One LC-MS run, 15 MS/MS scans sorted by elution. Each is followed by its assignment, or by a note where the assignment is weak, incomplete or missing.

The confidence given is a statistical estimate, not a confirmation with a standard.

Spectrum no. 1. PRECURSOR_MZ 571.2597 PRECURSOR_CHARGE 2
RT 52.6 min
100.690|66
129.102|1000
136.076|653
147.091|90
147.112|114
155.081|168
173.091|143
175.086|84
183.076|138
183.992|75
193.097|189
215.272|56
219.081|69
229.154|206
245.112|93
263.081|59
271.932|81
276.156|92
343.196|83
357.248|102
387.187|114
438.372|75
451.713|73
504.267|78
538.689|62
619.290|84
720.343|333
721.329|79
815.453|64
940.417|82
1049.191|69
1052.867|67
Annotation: {"129.10": "y(1)-H2O", "136.08": "immonium Y", "147.11": "y(1)", "173.09": "a(2)", "183.08": "b(2)-H2O", "276.16": "y(2)", "387.19": "y(3)-H2O", "504.27": "y(4)", "619.29": "y(5)", "720.34": "y(6)", "940.42": "y(8)"}
Leading candidate: EAGYTDVEEK picked at isotope +1, 99%
PTMs: none

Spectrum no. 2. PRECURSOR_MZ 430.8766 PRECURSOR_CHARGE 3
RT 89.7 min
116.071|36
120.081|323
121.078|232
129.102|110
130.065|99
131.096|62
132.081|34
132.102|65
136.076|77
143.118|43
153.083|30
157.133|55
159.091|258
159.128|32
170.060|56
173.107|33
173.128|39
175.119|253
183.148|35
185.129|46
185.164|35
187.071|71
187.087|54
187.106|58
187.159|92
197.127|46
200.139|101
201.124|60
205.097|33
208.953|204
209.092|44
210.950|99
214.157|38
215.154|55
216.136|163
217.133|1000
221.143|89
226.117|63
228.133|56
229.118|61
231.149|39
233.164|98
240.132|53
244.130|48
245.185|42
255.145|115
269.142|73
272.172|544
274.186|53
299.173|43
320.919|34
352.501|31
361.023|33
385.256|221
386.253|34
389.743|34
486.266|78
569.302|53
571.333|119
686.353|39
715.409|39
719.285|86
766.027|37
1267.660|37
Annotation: {"159.09": "immonium W", "175.12": "y(1)", "216.14": "a(2)", "226.12": "b(2)-H2O", "244.13": "b(2)", "255.15": "y(2)-NH3", "272.17": "y(2)", "385.26": "y(3)", "571.33": "y(4)", "719.29": "b(7)"}
Leading candidate: DKGTSDDWIPR picked at isotope +1, 99%
PTMs: none

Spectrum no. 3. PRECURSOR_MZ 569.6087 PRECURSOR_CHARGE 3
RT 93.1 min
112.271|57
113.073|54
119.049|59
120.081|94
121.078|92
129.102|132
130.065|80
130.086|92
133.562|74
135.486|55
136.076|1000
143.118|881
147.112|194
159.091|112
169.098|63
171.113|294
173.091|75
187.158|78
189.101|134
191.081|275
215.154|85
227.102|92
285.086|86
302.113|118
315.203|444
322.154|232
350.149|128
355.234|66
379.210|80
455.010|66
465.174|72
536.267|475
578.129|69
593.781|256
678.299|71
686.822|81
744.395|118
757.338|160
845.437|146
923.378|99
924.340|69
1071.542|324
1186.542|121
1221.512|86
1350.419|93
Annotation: {"129.10": "y(1)-H2O", "130.09": "y(1)-NH3", "136.08": "immonium Y", "143.12": "a(2)", "147.11": "y(1)", "159.09": "immonium W", "169.10": "internal PA", "171.11": "b(2)", "227.10": "internal PE", "302.11": "internal WD", "315.20": "y(3)", "322.15": "internal YW-CO", "350.15": "internal YW", "465.17": "internal YWD", "536.27": "y(10)^2", "593.78": "y(11)^2", "686.82": "y(12)^2", "744.40": "y(7)", "845.44": "y(8)", "1071.54": "y(10)"}
Leading candidate: AVYWDPETGKEDPAK picked at isotope +1, 99%
PTMs: none

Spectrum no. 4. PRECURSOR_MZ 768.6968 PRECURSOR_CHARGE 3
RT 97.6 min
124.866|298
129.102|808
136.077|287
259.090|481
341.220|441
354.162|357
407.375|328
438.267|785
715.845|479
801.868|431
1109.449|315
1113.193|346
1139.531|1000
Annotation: {"129.10": "y(1)-H2O", "136.08": "immonium Y", "259.09": "b(2)", "341.22": "y(3)", "354.16": "b(3)-H2O", "438.27": "y(4)", "715.85": "y(15)^2", "801.87": "y(17)^2", "1139.53": "y(13)"}
Leading candidate: EELESIGDYKPSGGGGDSSPPPK picked at isotope +1, 90%
PTMs: none

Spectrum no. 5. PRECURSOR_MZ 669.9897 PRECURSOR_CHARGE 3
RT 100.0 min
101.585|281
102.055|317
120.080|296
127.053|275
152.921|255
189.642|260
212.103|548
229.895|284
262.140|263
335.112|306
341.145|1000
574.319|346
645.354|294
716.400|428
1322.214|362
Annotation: {"102.06": "immonium E", "262.14": "y(2)", "574.32": "y(6)", "645.35": "y(7)", "716.40": "y(8)"}
Leading candidate: IYHVMSNESTEAAAAVADK picked at isotope +1, 60%

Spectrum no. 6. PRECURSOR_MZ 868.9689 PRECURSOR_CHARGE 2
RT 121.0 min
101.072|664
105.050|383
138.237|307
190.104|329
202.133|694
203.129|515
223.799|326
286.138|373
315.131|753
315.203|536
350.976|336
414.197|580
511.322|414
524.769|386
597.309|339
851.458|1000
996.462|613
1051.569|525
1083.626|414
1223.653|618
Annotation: {"101.07": "immonium Q", "315.13": "b(3)", "315.20": "y(3)", "414.20": "b(4)", "511.32": "y(5)", "851.46": "y(8)", "1051.57": "y(10)", "1223.65": "y(12)"}
Leading candidate: ADQVVTASIPDQPVPAK picked at isotope +1, 90%
PTMs: none

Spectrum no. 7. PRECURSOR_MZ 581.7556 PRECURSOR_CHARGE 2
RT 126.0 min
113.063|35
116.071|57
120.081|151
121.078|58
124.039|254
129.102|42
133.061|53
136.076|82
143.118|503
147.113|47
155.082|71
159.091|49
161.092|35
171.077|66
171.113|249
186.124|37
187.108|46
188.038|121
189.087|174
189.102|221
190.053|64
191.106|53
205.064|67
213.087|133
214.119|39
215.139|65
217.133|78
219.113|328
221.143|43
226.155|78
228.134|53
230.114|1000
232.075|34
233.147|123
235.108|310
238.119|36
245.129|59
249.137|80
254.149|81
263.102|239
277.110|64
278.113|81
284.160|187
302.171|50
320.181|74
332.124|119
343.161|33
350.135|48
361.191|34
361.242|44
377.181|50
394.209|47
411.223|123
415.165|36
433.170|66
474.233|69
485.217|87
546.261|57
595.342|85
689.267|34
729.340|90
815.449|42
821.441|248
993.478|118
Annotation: {"120.08": "immonium F", "133.06": "y(1)", "205.06": "b(2)", "213.09": "y(2)-NH3", "230.11": "y(2)", "238.12": "b(3)-CH4SO", "254.15": "internal PGV", "377.18": "y(3)", "394.21": "b(5)-CH4SO", "474.23": "y(4)", "485.22": "internal PGVC(cam)A", "689.27": "b(7)"}
Leading candidate: GM(ox)PGVC(cam)APFPN, 99%
PTMs: oxidation on M2 and carbamidomethylation on C6

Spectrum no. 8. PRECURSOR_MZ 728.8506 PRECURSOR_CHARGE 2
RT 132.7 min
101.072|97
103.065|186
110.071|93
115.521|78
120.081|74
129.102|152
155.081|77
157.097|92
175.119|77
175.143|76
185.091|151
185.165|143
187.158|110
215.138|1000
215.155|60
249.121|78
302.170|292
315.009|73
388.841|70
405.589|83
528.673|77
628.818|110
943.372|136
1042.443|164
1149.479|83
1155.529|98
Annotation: {"101.07": "immonium Q", "110.07": "immonium H", "157.10": "internal SP-CO", "185.09": "internal SP", "215.14": "y(2)", "302.17": "y(3)", "628.82": "y(11)^2", "943.37": "b(8)", "1042.44": "b(9)", "1155.53": "b(10)"}
Leading candidate: EAHM(ox)GSWQVISPV, 85%
PTMs: oxidation on M4

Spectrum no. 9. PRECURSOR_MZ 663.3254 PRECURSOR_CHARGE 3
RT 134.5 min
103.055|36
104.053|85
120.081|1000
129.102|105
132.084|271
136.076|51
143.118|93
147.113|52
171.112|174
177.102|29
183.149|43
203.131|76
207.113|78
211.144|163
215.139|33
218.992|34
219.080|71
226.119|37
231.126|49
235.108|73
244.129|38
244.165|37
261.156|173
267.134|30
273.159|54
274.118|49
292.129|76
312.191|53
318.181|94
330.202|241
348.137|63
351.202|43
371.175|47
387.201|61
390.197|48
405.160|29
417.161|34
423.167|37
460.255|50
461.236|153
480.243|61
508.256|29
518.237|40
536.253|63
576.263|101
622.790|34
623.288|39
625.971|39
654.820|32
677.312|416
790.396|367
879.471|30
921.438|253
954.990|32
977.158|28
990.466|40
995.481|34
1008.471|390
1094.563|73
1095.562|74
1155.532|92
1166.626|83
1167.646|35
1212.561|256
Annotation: {"104.05": "immonium M", "120.08": "immonium F", "129.10": "y(1)-H2O", "136.08": "immonium Y", "147.11": "y(1)", "215.14": "b(2)", "244.13": "y(2)-NH3", "261.16": "y(2)", "390.20": "y(3)", "461.24": "y(4)", "1094.56": "y(10)-H2O", "1095.56": "y(10)-H2O iso1"}
Leading candidate: TLHDNFM(ox)YAKAAFAENK picked at isotope +1, 45%

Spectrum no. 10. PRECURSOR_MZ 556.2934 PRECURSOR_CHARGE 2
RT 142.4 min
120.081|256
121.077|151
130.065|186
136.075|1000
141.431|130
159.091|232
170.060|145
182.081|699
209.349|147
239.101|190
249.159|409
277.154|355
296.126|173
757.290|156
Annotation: {"136.08": "immonium Y", "182.08": "y(1)", "239.10": "y(2)", "249.16": "a(2)", "277.15": "b(2)", "296.13": "y(3)"}
Leading candidate: YIVVGGGVAGGY, 80%

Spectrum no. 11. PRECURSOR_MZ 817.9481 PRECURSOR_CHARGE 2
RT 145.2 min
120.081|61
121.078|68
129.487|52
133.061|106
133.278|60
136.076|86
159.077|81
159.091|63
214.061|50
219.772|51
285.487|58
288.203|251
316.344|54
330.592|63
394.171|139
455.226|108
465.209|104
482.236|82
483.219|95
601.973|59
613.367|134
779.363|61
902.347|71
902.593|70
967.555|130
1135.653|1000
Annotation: {"159.08": "b(2)", "288.20": "y(2)", "482.24": "b(6)-H2O", "483.22": "b(6)-NH3", "613.37": "y(5)", "967.56": "y(9)", "1135.65": "y(11)"}
Leading candidate: ASANGVPAPSGLPIDLR, 90%
PTMs: none

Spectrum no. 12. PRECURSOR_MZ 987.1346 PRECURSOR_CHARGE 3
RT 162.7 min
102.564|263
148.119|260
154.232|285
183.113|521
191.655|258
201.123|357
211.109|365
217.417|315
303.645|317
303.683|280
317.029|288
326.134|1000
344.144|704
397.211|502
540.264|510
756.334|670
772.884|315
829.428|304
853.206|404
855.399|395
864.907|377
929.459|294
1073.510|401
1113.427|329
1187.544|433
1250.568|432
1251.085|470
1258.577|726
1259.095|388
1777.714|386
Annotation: {"201.12": "a(2)", "211.11": "b(2)-H2O", "326.13": "b(3)-H2O", "344.14": "b(3)", "540.26": "y(4)", "756.33": "y(6)", "855.40": "y(7)", "864.91": "y(15)^2", "1073.51": "y(9)", "1187.54": "y(10)", "1258.58": "y(11)"}
Leading candidate: EVDVQDTNSLEIDELANFAVSEHNNR picked at isotope +1, 85%
PTMs: none

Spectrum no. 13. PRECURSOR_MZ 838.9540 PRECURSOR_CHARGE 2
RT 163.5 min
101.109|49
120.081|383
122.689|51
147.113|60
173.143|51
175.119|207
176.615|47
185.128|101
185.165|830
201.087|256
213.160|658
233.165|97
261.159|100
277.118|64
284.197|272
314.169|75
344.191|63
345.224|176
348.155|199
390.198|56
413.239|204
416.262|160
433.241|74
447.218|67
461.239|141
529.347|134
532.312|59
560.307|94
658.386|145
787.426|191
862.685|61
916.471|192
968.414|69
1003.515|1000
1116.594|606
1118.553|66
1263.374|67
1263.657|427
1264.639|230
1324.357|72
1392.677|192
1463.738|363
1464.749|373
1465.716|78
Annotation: {"120.08": "immonium F", "175.12": "y(1)", "185.13": "internal IA", "185.17": "a(2)", "201.09": "internal AE", "213.16": "b(2)", "233.17": "internal FL-CO", "261.16": "internal FL", "277.12": "internal EF", "284.20": "b(3)", "314.17": "internal IAE", "345.22": "y(3)", "348.16": "internal AEF", "413.24": "b(4)", "416.26": "y(4)", "461.24": "internal IAEF", "529.35": "y(5)", "532.31": "a(5)", "560.31": "b(5)", "658.39": "y(6)", "787.43": "y(7)", "916.47": "y(8)", "1003.52": "y(9)", "1116.59": "y(10)", "1263.66": "y(11)", "1463.74": "y(13)", "1464.75": "y(13) iso1"}
Leading candidate: VIAEFLSEEEIAGLR picked at isotope +1, 99%
PTMs: none

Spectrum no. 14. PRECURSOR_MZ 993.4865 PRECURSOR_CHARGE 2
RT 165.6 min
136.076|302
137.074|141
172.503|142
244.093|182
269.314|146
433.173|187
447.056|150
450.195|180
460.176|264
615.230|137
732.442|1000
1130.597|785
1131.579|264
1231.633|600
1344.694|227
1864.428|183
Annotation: {"136.08": "immonium Y", "244.09": "b(3)", "460.18": "b(5)-H2O", "732.44": "y(6)", "1130.60": "y(10)", "1231.63": "y(11)"}
Leading candidate: EGGAYYITPEGDPSILFR picked at isotope +1, 90%
PTMs: none

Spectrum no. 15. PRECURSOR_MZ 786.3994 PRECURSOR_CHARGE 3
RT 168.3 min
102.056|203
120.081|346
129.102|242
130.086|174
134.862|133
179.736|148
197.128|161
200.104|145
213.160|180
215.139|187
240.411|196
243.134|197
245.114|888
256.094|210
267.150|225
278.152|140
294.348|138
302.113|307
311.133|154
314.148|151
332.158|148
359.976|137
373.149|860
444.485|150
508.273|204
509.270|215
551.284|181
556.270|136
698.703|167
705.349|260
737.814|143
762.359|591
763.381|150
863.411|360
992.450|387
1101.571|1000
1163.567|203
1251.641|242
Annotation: {"102.06": "a(1)", "129.10": "y(1)-H2O", "130.09": "y(1)-NH3", "278.15": "y(2)", "556.27": "b(5)", "705.35": "y(7)", "762.36": "y(8)", "863.41": "y(9)", "992.45": "y(10)", "1251.64": "b(11)"}
Leading candidate: EDPTLKPVLEEIETGGPAAMMK picked at isotope +1, 90%
PTMs: none

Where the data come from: The sample analysed here came from Physcomitrium patens. The protease here was trypsin. Acquired on Q Exactive with HCD.